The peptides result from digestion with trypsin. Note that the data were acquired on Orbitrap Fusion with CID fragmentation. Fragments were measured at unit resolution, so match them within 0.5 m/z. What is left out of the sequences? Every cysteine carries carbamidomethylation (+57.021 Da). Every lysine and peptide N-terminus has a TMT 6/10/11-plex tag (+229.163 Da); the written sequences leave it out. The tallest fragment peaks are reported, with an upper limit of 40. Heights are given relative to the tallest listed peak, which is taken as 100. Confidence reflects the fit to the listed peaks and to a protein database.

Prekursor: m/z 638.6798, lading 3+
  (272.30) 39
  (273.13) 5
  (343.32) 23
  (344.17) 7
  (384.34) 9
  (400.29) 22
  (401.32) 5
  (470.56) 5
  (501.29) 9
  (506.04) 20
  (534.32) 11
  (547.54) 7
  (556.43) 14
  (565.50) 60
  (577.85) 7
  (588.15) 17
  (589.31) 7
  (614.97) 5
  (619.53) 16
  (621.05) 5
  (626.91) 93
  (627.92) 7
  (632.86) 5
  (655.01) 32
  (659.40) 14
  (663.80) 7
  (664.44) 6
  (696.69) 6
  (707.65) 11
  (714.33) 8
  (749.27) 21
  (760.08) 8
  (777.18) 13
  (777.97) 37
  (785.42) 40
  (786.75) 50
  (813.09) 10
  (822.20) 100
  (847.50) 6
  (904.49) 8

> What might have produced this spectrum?
1. AVLGGSAPGAGSTASTGAPR (prob. 0.99)

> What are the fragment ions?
{"272.30": "y2", "343.32": "y3", "400.29": "y4 or b2", "501.29": "y5", "506.04": "b10^2", "534.32": "b11^2", "556.43": "y13-18^2", "565.50": "y13^2", "577.85": "b12^2", "588.15": "y6", "589.31": "y6 isotope", "619.53": "b13-18^2", "632.86": "precursor-18^3", "655.01": "b14-18^2", "659.40": "y7", "707.65": "b15^2", "714.33": "b6", "785.42": "b7", "786.75": "b17^2", "813.09": "b18-18^2", "822.20": "b18^2", "847.50": "y9", "904.49": "y10"}